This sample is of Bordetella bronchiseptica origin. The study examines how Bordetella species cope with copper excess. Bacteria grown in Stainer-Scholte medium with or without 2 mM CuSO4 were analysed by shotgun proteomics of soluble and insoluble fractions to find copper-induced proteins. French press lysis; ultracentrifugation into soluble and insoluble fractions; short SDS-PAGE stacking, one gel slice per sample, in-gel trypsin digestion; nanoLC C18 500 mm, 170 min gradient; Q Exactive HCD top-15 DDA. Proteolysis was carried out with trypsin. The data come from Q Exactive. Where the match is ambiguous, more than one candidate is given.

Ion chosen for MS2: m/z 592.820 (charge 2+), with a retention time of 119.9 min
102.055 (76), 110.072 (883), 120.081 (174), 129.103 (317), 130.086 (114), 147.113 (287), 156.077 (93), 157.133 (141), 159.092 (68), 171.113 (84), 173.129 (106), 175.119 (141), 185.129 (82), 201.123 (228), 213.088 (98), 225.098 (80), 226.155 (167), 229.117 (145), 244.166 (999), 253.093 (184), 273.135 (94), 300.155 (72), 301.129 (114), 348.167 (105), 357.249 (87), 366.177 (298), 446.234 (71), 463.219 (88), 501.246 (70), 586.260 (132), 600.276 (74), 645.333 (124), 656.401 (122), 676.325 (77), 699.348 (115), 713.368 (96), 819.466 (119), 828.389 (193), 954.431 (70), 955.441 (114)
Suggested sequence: LDHYGIELPK
Match confidence: 99%
Could also be: none found
PTMs: none | Chemical formula: C55H85N13O16 | Backbone bonds with an ion: 8 of 9 | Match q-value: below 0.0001 | Protein match: Glutathione S-transferase (L490_4696, A0ABR4RKU8) | Measured neutral mass: 1183.625 Da | Residues the ladder does not order: L1-D2
Peak assignments: Imm-E 102.055; Imm-H 110.072; y1-H2O 129.103; y1-NH3 130.086; y1 147.113; internal GI 171.113; a2 201.123; internal DH-CO 225.098; y2-H2O 226.155; b2 229.117; y2 244.166; internal DH 253.093; internal HY-CO 273.135; internal GIE 300.155; internal HY 301.129; b3-H2O 348.167; y3 357.249; b3 366.177; internal YGIE 463.219; b5 586.260; y6 656.401; b6 699.348; y7 819.466; b7 828.389